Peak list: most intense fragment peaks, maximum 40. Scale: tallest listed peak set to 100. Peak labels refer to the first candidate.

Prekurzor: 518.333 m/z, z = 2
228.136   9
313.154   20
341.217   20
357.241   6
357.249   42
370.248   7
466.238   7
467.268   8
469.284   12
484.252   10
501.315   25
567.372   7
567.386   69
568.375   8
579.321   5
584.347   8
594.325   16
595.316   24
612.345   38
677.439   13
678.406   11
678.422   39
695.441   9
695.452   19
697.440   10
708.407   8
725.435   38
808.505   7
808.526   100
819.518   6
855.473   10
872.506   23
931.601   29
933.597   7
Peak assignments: 808.526 -> y7, 567.386 -> y5, 357.249 -> y3, 678.422 -> y6-NH3, 341.217 -> b3, 469.284 -> b4, 228.136 -> b2, 695.441 -> y6
Proposed peptides:
#1 NILQPLPLK (99%)
Formula: C49H86N12O12
Backbone bonds with an ion: 4 of 8
Neutral mass: 1034.651 Da
Residues the ladder does not order: N1-I2, P5-L6, P7-K9

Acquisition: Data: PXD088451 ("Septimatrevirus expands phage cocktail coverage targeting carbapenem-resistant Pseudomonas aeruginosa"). Protease used: trypsin. Tandem mass spectra were obtained on timsTOF HT.